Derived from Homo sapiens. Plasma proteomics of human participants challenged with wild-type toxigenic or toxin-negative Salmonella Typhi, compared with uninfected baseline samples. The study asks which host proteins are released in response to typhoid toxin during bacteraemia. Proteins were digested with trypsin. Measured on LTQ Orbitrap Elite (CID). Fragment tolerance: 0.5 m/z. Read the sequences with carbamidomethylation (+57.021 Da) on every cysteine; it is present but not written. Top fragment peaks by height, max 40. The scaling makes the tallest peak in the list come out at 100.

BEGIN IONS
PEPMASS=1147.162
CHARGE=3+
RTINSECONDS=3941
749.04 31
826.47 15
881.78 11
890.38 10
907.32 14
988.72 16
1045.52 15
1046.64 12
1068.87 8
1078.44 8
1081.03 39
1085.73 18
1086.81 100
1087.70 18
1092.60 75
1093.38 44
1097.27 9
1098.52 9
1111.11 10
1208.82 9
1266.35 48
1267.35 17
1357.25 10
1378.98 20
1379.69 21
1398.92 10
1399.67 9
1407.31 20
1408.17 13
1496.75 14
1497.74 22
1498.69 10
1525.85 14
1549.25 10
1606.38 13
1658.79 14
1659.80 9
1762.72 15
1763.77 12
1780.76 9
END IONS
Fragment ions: none
What it could be: unidentified
Measured neutral mass: 3438.464 Da